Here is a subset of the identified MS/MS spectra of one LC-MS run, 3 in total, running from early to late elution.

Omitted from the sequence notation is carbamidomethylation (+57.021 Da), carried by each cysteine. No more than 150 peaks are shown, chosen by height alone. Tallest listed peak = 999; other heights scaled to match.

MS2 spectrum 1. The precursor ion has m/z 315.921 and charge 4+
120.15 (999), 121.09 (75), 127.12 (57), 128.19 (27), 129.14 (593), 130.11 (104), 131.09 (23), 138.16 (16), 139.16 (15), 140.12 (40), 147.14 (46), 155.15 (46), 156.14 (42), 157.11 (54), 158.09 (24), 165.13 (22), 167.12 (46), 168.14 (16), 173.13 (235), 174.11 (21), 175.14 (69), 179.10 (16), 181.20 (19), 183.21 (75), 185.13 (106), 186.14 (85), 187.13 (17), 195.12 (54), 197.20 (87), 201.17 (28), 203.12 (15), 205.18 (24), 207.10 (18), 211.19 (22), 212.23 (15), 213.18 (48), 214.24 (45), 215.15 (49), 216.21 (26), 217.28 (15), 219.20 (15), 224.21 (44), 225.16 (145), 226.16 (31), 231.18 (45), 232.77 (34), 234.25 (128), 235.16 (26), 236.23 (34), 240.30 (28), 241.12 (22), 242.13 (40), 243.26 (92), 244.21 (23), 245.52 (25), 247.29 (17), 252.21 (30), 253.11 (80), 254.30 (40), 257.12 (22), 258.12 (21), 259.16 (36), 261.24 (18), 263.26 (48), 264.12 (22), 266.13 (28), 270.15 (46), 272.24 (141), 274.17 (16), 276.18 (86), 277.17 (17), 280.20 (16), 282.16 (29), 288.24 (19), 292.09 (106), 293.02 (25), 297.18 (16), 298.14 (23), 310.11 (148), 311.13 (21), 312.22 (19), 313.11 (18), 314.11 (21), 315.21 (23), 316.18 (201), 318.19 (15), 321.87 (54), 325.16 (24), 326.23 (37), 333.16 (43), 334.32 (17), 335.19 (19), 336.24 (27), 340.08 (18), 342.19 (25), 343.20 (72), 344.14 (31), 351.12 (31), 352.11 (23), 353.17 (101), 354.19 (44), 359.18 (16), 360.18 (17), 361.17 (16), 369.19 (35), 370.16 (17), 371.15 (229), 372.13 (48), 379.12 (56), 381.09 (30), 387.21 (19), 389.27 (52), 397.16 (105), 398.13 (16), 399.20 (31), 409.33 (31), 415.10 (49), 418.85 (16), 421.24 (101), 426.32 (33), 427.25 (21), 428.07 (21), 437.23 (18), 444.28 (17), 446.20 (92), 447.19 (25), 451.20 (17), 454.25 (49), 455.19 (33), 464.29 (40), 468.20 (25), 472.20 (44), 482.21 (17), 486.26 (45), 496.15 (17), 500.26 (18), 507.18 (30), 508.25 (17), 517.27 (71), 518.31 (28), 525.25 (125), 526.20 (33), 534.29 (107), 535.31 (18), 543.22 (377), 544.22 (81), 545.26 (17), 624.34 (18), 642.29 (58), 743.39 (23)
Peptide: FKIETVGDHSK [99%]
Calculated monoisotopic mass: 1259.6510 Da
Neutral mass: 1259.655 Da
Stretches of unproven order: F1-K2
Peak identities:
120.15 F immonium
129.14 y1-H2O
147.14 y1
234.25 y2
272.24 y5²⁺
276.18 b2
310.11 b5²⁺
353.17 y3-H2O
371.15 y3
372.13 y3 13C
389.27 b3
446.20 b8²⁺
486.26 y4
525.25 y5-H2O
526.20 y5-H2O 13C
543.22 y5
544.22 y5 13C
642.29 y6
743.39 y7

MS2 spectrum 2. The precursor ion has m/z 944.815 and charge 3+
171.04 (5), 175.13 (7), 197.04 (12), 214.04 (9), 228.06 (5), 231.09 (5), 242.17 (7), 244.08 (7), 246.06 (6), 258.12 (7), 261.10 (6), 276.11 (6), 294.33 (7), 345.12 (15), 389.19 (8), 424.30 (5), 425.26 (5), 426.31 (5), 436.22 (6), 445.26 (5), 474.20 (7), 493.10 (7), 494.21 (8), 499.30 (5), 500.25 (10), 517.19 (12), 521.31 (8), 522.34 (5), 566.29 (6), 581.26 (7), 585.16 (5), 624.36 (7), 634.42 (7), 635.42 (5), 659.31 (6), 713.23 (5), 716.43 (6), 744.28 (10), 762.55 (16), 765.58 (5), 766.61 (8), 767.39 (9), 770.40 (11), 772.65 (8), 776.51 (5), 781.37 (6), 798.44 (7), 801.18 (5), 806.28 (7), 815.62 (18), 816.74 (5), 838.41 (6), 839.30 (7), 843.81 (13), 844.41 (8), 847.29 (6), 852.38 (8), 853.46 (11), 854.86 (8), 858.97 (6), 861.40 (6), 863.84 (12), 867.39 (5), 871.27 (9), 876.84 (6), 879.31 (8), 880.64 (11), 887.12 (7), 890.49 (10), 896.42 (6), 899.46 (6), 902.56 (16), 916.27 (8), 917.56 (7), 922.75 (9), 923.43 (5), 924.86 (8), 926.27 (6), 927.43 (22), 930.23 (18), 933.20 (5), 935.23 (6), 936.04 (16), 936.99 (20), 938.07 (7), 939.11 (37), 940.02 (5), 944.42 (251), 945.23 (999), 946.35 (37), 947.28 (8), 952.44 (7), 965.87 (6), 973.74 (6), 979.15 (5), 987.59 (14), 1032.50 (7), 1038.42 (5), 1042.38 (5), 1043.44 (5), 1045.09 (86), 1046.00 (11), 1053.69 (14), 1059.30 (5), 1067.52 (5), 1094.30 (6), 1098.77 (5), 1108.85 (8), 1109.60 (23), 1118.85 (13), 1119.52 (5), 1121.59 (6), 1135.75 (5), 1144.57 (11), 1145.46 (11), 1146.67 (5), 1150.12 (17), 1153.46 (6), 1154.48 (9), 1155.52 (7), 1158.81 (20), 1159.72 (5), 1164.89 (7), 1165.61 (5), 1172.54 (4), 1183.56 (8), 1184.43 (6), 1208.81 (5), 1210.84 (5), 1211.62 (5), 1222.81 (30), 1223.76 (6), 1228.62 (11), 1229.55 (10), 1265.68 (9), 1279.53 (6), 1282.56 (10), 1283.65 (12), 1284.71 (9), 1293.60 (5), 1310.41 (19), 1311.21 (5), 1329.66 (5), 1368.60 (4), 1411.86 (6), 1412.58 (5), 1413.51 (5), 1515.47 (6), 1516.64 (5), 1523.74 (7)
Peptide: GRPTPEITWSREEGEFTDKVQIEK [99%]
Calculated monoisotopic mass: 2831.4090 Da
Neutral mass: 2831.423 Da
Stretches of unproven order: G1-R2, P3-T8, S10-R11, G14-E15, K19-V20, E23-K24
Peak identities:
197.04 b2-NH3
214.04 b2
258.12 y2-H2O
276.11 y2
389.19 y3
499.30 y4-H2O
500.25 y4-NH3
517.19 y4
744.28 y6
770.40 b13²⁺
776.51 y13²⁺
815.62 b21³⁺
852.38 b8
863.84 b15²⁺
936.99 b16²⁺
939.11 p-H2O³⁺
987.59 b17²⁺
1038.42 b9
1045.09 b18²⁺
1158.81 b20²⁺
1222.81 b21²⁺
1293.60 y11
1310.41 y22²⁺

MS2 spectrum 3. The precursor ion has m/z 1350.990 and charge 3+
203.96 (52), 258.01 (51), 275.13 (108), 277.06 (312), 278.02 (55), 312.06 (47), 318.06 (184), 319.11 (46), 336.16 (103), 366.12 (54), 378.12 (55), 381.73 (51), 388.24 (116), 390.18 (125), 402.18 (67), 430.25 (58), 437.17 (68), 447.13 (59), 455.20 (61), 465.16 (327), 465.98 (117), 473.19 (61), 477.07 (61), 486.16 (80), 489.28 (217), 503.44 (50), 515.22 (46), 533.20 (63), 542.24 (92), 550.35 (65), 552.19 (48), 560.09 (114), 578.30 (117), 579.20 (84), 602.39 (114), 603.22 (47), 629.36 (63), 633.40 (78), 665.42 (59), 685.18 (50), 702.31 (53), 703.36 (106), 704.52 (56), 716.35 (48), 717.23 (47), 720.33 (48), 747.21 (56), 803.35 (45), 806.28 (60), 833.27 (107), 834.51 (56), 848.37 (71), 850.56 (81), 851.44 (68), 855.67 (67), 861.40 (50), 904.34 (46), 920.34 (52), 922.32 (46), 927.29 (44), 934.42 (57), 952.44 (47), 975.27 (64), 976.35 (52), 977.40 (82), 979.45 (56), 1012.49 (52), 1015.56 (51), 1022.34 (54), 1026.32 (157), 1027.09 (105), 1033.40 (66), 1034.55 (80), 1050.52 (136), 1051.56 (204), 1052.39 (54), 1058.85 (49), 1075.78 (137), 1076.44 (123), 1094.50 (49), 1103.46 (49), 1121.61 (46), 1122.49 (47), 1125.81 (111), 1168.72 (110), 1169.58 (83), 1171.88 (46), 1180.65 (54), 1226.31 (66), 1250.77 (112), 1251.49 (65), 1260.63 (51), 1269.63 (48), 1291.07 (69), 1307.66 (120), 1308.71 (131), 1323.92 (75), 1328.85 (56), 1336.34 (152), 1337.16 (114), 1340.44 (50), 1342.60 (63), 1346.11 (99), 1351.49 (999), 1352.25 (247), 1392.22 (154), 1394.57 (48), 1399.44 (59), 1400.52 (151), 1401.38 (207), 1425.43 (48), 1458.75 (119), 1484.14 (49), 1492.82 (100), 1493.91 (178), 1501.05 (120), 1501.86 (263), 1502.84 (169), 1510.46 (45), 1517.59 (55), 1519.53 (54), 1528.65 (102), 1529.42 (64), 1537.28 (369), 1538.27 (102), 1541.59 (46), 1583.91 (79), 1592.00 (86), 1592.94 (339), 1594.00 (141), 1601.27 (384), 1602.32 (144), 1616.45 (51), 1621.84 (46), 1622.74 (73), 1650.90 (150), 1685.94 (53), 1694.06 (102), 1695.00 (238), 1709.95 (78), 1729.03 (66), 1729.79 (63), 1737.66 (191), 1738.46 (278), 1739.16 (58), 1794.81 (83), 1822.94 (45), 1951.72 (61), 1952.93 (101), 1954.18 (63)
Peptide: STFEISSVQASDEGNYSVVVENSEGKQEAEFTLTIQK [90%]
Calculated monoisotopic mass: 4049.9229 Da
Neutral mass: 4049.948 Da
Stretches of unproven order: S1-F3, S7-D12, E13-Y16, S17-V18, V20-E21, N22-S23, Q27-E30
Peak identities:
275.13 y2
318.06 b3-H2O
336.16 b3
388.24 y3
447.13 b4-H2O
465.16 b4
465.98 b4 13C
489.28 y4
578.30 b5
602.39 y5
603.22 y5 13C
665.42 b6
703.36 y6
704.52 y6 13C
850.56 y7
1026.32 y18²⁺
1050.52 y9 or b10
1075.78 y19²⁺
1168.72 y21²⁺
1307.66 y11
1308.71 b25²⁺
1400.52 y25²⁺
1492.82 y13
1501.05 b28²⁺ or y27²⁺
1621.84 y14
1694.06 y31²⁺
1737.66 y32²⁺
1822.94 y16
1952.93 b36²⁺

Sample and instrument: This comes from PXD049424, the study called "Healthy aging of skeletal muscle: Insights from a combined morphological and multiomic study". Origin (species): Homo sapiens. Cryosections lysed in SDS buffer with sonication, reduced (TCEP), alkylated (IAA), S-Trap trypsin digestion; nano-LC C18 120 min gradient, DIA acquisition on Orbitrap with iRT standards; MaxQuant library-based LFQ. Recorded for this sample: material: skeletal muscle biopsy; clinical group: healthy (no neuromuscular disorder); extract: whole tissue protein lysate, tryptic digest. The digest was prepared with trypsin. Run on Orbitrap Fusion Lumos, fragmented with HCD. Fragment m/z values are accurate only to about 0.5.